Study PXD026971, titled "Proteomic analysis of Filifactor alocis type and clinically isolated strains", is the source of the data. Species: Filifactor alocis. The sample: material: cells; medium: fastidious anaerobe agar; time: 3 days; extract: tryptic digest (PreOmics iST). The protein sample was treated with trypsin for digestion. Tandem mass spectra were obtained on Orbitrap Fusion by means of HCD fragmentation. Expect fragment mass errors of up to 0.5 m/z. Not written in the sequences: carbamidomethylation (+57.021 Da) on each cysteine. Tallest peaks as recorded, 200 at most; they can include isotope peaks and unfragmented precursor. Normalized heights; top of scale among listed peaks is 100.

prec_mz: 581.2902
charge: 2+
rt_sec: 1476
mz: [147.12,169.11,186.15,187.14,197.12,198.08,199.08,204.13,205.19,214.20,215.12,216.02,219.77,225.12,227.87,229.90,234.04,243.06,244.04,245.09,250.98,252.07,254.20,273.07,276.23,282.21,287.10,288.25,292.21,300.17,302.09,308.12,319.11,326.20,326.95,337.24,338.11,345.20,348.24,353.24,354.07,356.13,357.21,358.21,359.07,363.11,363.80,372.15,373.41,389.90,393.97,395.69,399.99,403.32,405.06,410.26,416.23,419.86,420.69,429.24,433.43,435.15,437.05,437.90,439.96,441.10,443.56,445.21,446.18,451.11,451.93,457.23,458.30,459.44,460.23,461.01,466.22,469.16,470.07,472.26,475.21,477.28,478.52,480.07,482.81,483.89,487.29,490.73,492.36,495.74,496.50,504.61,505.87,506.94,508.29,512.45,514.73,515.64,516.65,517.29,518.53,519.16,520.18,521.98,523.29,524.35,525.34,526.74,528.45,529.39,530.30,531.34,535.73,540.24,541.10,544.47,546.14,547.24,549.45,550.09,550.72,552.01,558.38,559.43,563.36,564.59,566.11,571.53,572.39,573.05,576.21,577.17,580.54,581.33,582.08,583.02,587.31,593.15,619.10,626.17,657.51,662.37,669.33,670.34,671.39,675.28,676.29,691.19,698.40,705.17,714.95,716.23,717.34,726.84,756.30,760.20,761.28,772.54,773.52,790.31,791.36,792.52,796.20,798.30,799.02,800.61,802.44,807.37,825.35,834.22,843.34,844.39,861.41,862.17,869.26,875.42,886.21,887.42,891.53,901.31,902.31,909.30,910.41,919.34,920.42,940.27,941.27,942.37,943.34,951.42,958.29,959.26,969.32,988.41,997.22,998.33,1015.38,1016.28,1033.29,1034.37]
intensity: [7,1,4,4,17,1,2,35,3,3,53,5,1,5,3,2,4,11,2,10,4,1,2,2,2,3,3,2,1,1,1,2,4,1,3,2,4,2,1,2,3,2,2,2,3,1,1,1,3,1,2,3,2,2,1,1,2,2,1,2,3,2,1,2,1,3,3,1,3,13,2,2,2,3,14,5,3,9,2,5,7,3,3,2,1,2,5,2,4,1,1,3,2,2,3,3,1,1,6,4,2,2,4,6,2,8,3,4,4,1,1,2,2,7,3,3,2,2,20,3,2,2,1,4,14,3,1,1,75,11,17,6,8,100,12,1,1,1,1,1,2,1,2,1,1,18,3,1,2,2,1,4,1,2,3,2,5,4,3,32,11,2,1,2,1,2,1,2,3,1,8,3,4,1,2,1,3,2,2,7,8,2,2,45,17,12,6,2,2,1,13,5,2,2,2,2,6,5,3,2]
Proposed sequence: EIEDVTRDGK
Chance of being right: 99%
PTMs: none; Molecular formula: C47H80N14O20; Matched intensity: 44%; Bonds covered: 8 of 9; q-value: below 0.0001; Species: Filifactor alocis; Neutral mass: 1160.566 Da
Identified fragments: 147.12 [y1]; 204.13 [y2]; 215.12 [a2]; 225.12 [b2-H2O]; 243.06 [b2]; 319.11 [y3]; 354.07 [b3-H2O]; 451.11 [y8-H2O²⁺]; 460.23 [y8²⁺]; 469.16 [b4-H2O]; 470.07 [b4-H2O+i]; 475.21 [y4]; 572.39 [prec-H2O²⁺]; 576.21 [y5]; 577.17 [y5+i]; 675.28 [y6]; 676.29 [y6+i]; 790.31 [y7]; 791.36 [y7+i]; 825.35 [b7-H2O]; 843.34 [b7]; 844.39 [b7+i]; 901.31 [y8-H2O]; 902.31 [y8-NH3]; 919.34 [y8]; 920.42 [y8+i]; 940.27 [b8-H2O]; 958.29 [b8]; 959.26 [b8+i]; 1015.38 [b9]; 1016.28 [b9+i]